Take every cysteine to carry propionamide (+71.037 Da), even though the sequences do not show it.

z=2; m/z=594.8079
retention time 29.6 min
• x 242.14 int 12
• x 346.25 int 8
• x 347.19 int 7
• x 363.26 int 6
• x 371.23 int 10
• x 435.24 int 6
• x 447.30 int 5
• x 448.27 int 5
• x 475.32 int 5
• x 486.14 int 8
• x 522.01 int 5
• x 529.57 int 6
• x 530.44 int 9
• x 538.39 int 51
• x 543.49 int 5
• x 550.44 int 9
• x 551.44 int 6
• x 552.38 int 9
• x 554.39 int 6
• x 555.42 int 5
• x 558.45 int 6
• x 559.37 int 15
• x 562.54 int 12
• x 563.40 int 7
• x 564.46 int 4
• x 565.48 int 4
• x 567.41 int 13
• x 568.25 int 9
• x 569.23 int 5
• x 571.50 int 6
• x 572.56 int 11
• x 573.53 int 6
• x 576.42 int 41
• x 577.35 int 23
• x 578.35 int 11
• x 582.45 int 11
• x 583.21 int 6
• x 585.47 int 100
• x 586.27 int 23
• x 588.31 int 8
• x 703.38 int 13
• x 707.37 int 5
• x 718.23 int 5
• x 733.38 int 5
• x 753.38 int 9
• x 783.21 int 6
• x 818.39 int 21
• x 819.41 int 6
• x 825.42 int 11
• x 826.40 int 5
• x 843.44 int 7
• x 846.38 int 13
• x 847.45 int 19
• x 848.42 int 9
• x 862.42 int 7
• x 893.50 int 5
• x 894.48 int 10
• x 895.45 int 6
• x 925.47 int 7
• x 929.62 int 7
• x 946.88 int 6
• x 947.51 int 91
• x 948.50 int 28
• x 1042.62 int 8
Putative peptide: IKEDDIEGAAK (confidence 99%)
Theoretical neutral mass: 1187.6034 Da
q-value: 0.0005
Source protein: Glutamate synthase (aspB1, Q18C58)
Precursor neutral mass: 1187.601 Da
Residues whose order the peaks leave open: G8-A10
Ion assignments:
b2: 242.14
y4: 346.25
b3: 371.23
y5: 475.32
y10^2: 538.39
prec-H2O^2: 585.47
y6: 588.31
y7: 703.38
y8: 818.39
y8 isotope: 819.41
b7-H2O: 825.42
b7: 843.44
y9: 947.51
y9 isotope: 948.50
b10: 1042.62

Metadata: Sample species: Clostridioides difficile 630. Conditions of this sample: strain: 630Δerm; material: cells; extract: cytosolic protein fraction; medium: brain heart infusion (BHI) complex medium; time: late exponential phase; internal standard: 15N-labelled cells grown on 15N-CDCM. Protein cleavage by trypsin. Instrument: LTQ Orbitrap Velos; fragmentation: CID. Fragment tolerance: 0.5 m/z.